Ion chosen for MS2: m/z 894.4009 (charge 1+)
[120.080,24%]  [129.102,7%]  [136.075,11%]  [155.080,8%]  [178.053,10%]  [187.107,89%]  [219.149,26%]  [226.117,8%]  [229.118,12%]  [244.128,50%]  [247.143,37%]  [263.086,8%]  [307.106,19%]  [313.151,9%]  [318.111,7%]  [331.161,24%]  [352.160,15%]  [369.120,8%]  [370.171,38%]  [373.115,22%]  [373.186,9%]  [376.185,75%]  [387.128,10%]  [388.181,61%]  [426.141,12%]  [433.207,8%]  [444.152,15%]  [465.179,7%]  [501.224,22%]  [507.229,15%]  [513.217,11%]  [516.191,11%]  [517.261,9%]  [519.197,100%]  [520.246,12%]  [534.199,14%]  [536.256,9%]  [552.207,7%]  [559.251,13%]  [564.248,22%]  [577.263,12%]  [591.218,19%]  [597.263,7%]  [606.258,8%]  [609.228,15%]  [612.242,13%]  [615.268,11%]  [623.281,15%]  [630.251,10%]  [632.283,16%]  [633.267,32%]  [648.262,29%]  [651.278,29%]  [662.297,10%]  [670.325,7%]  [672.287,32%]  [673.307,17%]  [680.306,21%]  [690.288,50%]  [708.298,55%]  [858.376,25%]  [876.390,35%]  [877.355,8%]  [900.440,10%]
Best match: FVEMGSGPA, firm
Modifications: none
Calculated monoisotopic mass: 893.3953 Da
Precursor mass error: -1.9 ppm
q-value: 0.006
Protein match: Bifunctional epoxide hydrolase 2 (Ephx2, P34914)
Neutral mass: 893.394 Da
Order not fixed by the main ion series: F1-V2, P8-A9
Fragment ions: imm F (120.08) | internal GP (155.08) | y2 (187.11) | a2 (219.15) | y3-H2O (226.12) | internal VE (229.12) | y3 (244.13) | b2 (247.14) | y4-H2O (313.15) | internal EMG (318.11) | y4 (331.16) | y5-H2O (370.17) | b3 (376.19) | y5 (388.18) | b4 (507.23) | b5 (564.25) | a6 (623.28) | y7-H2O (630.25) | b6-H2O (633.27) | y7 (648.26) | b6 (651.28) | a7 (680.31) | b7-H2O (690.29) | b7 (708.30) | prec-H2O (876.39)

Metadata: The biological material was derived from Mus musculus. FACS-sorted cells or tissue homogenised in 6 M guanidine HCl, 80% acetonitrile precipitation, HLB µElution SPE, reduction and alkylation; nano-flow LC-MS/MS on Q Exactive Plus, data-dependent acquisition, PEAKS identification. Digestion protocol: none (no protease).